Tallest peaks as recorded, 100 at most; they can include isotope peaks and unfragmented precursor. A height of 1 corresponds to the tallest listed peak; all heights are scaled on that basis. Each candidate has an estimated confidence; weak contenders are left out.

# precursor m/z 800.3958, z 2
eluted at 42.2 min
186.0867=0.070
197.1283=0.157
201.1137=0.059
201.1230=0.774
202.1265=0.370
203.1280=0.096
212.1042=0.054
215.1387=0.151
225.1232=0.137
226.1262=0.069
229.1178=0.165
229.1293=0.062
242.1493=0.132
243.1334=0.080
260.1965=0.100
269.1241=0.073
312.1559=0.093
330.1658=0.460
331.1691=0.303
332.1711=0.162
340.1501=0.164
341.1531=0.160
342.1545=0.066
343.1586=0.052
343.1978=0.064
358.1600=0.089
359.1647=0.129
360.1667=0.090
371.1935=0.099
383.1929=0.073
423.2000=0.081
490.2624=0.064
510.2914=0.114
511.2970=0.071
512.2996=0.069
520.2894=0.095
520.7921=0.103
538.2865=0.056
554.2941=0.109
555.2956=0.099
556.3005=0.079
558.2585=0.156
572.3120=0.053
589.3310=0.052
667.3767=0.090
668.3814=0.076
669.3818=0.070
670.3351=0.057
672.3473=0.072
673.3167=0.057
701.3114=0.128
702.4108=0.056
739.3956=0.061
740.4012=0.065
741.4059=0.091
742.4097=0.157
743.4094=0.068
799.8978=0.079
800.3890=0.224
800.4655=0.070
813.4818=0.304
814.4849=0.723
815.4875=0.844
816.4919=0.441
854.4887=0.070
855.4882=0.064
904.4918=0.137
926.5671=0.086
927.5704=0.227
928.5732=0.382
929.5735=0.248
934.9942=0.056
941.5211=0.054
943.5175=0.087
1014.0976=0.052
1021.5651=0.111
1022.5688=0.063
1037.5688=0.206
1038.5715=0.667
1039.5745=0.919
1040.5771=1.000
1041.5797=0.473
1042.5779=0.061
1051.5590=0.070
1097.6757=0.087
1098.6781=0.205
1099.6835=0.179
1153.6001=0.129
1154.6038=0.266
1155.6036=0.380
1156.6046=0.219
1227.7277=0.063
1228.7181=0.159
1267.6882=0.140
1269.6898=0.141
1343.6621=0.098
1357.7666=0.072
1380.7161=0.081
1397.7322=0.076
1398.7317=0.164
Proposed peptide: AGGAYEFAMIVSQQK (90%)
Molecular formula: C71H110N18O22S
Precursor error: +0.5 ppm
Share of listed intensity explained: 5%
Source protein: GB1/RHD3-type G domain-containing protein (SEY1, G0RYQ1)
Location: 435-449
Taxon: Chaetomium thermophilum
Interpreted peaks: b3 186.09, y4 490.26, y5 589.33, y6 702.41, p++ 800.39, y8 904.49, y9 1051.56, y11 1343.66

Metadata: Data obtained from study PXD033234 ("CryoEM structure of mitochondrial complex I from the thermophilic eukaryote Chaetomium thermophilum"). organism=Thermochaetoides thermophila. Sample details: material: purified mitochondrial complex I. The protein sample was treated with trypsin for digestion. Instrument: Orbitrap Fusion Lumos; fragmentation: HCD.